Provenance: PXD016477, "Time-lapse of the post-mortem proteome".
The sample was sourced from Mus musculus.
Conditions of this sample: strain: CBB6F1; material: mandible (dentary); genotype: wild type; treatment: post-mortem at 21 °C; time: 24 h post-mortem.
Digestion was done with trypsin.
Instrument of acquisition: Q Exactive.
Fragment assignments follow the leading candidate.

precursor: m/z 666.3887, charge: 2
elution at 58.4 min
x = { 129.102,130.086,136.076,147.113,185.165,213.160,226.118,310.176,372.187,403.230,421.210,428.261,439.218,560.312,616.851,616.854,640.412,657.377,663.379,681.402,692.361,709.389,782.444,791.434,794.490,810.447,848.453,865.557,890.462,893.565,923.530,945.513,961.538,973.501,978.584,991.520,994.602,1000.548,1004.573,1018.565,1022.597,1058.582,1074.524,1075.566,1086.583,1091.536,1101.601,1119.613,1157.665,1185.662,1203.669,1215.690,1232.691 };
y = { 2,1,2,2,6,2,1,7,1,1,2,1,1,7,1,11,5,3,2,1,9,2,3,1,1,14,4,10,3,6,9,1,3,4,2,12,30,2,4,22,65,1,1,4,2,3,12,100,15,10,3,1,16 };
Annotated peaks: 147.113 y_1 +K, 310.176 y_2 +Y, 439.218 y_3 +E, 692.361 y_6 +PGV, 848.453 y_7 +R, 961.538 y_8 +L, 1018.565 y_9 +G, 1119.613 y_10 +T, 560.312 y_10^2+, 1232.691 y_11 +L, 616.854 y_11^2+, 213.160 b_2 +VL, 640.412 b_6, 794.490 b_8 +PG, 893.565 b_9 +V, 1022.597 b_10 +E, 1185.662 b_11 +Y, 129.102 y_1-H2O, 130.086 y_1-NH3, 421.210 y_3-H2O, 1000.548 y_9-H2O, 1101.601 y_10-H2O, 185.165 a_2, 865.557 a_9, 994.602 a_10, 1157.665 a_11, 657.377 precursor-H2O^2+, 428.261 internal-TGLR, 136.076 imm. Y
Best candidate: VLTGLRPGVEYK
Confidence in the match: 99%
Modified residues: none; Molecular formula: C61H102N16O17; Mass error: +1.5 ppm; Matched intensity: 82%; Cleavages seen: 10 of 11; Neutral mass: 1330.763 Da; Termini: one end was not made by the enzyme; Order not fixed by the main ion series: P7-G8